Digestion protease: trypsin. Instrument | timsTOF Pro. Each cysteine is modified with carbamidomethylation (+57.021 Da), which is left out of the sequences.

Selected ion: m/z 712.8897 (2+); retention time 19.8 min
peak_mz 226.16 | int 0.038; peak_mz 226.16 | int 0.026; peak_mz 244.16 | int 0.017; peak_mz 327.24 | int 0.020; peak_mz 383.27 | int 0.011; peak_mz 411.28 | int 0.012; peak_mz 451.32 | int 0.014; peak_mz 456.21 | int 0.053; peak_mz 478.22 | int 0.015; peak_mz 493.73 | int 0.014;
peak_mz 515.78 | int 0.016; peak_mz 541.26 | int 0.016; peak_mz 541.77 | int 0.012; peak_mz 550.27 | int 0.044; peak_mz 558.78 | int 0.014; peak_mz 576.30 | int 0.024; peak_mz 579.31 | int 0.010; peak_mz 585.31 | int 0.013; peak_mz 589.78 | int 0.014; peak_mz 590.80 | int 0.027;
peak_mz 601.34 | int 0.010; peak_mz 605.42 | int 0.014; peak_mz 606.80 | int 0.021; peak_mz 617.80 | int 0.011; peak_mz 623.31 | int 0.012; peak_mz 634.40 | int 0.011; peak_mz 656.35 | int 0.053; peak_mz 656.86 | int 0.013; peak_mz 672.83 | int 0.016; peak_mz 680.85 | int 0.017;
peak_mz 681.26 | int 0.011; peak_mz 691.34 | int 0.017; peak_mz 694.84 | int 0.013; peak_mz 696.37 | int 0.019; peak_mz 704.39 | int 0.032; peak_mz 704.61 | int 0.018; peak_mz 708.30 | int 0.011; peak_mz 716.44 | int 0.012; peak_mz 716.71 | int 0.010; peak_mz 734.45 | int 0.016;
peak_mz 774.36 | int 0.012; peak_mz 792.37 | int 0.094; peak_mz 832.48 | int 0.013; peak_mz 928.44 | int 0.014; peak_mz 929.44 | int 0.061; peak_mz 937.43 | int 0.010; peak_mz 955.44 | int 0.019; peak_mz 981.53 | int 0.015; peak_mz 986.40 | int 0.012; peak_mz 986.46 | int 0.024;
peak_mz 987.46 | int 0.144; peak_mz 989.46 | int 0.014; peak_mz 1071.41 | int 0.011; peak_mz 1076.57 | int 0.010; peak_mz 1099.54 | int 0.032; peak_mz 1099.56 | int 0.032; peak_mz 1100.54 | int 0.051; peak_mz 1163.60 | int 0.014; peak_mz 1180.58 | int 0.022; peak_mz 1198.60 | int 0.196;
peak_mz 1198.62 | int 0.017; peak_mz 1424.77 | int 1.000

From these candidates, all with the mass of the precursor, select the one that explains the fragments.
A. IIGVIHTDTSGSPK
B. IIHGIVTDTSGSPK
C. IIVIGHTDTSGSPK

C fits best. Series b and y, matched ions: 8 for A, 6 for B and 11 for C.

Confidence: 99%
Peak labels:
226.16  y2-H2O
244.16  y2
383.27  int(IVIG)
456.21  y9-H2O²⁺
493.73  y10²⁺
541.26  y11-H2O²⁺
550.27  y11²⁺
576.30  y6
590.80  y12-H2O²⁺
656.35  y13²⁺
704.39  precursor-NH3²⁺
716.44  b7-H2O
734.45  b7
774.36  y8-H2O
792.37  y8
929.44  y9
986.46  y10
1076.57  b11-H2O
1099.54  y11
1163.60  b12-H2O
1180.58  y12-H2O
1198.60  y12
1424.77  precursor